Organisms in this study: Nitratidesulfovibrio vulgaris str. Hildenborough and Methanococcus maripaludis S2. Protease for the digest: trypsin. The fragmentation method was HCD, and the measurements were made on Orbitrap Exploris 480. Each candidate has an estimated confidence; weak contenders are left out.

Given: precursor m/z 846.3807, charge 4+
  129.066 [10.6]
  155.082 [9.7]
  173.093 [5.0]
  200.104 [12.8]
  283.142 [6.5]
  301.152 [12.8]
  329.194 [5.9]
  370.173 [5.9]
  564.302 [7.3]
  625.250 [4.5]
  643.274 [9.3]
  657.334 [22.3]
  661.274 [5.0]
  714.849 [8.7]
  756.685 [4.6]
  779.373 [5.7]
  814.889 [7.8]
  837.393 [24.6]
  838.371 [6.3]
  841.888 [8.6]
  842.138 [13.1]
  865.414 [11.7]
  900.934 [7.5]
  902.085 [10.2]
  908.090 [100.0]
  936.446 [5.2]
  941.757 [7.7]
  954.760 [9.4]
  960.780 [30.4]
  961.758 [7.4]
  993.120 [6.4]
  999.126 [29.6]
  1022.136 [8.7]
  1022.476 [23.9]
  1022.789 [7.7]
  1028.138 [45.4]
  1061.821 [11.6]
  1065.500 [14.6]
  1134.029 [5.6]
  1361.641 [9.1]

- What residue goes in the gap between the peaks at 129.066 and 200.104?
  The step is 71.038; alanine (A) has residue mass 71.037 and matches it.

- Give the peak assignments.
  329.194 = y6++, 564.302 = y11++, 657.334 = y13++, 714.849 = y14++, 779.373 = y15++, 814.889 = y16++, 865.414 = y17++, 900.934 = y18++, 936.446 = y19++, 1065.500 = y22++, 1134.029 = y23++, 837.393 = y26+++, 941.757 = y29+++, 129.066 = b2, 200.104 = b3, 301.152 = b4, 283.142 = b4-H2O, 370.173 = b5-H2O, 643.274 = b8-H2O, 155.082 = int. AT-H2O, 173.093 = int. AT

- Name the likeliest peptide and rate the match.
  {"AGATSDGTPDGGEHSGNAATAEDGEGQGVEAARPSR": 0.99}

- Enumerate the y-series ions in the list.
  y6, y11, y13, y14, y15, y16, y17, y18, y19, y22, y23, y26 and y29.